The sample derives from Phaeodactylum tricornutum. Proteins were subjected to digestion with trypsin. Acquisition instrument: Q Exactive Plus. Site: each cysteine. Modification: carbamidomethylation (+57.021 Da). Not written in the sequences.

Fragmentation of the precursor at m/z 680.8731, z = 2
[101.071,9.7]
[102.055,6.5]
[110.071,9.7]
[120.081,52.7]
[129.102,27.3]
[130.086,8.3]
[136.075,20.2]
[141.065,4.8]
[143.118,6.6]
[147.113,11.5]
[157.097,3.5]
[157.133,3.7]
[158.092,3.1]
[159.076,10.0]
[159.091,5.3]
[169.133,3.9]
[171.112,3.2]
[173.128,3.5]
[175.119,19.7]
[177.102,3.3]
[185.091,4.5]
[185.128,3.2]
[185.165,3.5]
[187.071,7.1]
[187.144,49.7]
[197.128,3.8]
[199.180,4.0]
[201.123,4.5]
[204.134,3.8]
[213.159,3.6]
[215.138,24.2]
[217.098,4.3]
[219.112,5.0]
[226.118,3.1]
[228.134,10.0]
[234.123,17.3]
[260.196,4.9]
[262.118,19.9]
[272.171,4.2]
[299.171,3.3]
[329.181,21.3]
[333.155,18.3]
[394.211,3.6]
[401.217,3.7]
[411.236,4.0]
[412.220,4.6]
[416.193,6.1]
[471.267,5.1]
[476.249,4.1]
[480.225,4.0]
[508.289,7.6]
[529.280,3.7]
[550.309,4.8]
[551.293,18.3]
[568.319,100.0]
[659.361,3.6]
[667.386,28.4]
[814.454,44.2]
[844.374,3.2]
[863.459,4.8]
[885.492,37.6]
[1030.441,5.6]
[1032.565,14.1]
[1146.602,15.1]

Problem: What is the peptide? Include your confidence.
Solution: TINFAFVPPAQR
Estimated probability: 0.99
Alternatives: n/a

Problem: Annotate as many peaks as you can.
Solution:
mz,ion
568.319,y5
120.081,imm(F)
187.144,a2
814.454,y7
885.492,y8
667.386,y6
215.138,b2
329.181,b3
262.118,int. NF
175.119,y1
333.155,int. NFA
551.293,y5-NH3
234.123,int. NF-CO
1146.602,y10
1032.565,y9
228.134,int. IN
101.071,imm(Q)
471.267,y4
219.112,int. FA
476.249,b4
480.225,int. NFAF
197.128,b2-H2O
529.280,b5-H2O
158.092,y1-NH3

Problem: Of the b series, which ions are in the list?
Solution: b2, b3 and b4.

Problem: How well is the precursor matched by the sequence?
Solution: +1.3 ppm, based on a calculated m/z of 680.8722.

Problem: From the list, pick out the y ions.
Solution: y1, y4, y5, y6, y7, y8, y9 and y10.

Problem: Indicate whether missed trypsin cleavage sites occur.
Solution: Missed cleavages: none.